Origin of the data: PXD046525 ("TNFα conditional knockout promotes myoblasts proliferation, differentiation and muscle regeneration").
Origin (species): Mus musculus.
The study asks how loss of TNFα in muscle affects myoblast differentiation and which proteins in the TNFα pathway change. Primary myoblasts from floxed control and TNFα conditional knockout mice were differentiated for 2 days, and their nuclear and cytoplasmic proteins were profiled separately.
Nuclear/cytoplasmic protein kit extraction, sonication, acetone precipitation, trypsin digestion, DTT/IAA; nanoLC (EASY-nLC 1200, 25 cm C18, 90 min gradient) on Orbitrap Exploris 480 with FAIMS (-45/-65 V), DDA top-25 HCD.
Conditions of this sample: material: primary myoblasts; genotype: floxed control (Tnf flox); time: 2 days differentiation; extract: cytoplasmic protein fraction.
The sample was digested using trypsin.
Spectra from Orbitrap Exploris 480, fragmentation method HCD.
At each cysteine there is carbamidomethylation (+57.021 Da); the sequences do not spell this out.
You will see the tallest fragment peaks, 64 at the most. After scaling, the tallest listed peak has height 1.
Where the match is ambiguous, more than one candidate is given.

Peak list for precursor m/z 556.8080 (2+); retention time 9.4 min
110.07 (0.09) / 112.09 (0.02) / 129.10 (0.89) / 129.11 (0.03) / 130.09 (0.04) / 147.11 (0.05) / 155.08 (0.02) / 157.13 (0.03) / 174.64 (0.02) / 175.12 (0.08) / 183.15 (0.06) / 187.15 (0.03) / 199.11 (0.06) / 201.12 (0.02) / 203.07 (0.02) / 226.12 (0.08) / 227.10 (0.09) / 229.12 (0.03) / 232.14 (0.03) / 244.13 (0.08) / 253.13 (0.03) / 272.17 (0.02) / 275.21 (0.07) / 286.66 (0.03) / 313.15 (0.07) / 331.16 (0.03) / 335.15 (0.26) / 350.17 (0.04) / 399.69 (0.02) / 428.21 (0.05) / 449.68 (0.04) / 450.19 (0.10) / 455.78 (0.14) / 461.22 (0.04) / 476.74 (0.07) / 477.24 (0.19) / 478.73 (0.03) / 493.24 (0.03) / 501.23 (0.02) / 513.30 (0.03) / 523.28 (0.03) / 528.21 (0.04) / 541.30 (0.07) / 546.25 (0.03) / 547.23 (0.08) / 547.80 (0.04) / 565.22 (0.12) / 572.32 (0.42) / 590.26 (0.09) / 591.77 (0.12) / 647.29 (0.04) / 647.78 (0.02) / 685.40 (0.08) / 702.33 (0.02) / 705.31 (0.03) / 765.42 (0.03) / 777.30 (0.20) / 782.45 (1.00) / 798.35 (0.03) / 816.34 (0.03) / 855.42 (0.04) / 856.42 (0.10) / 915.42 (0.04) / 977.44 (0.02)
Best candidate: SDKPIPAGTAR
ID confidence: confident, 99%
PTMs: none
Formula: C47H81N15O16
Precursor error: +2.6 ppm
Backbone bonds with an ion: 5 of 10
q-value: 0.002
Protein: Eukaryotic translation initiation factor 4 gamma 3 (Eif4g3, Q80XI3)
Location: 1132-1142
Precursor neutral mass: 1111.601 Da
Stretches of unproven order: S1-D2, P6-A10
Explained peaks:
- 112.09: R-NH3 immonium
- 129.11: R immonium
- 175.12: y1
- 203.07: b2
- 226.12: int(PAG)
- 286.66: y6(2+)
- 313.15: b3-H2O
- 331.16: b3
- 428.21: b4
- 455.78: y9(2+)
- 513.30: a5
- 523.28: b5-H2O
- 541.30: b5
- 547.80: precursor-H2O(2+)
- 572.32: y6
- 685.40: y7
- 765.42: y8-NH3
- 782.45: y8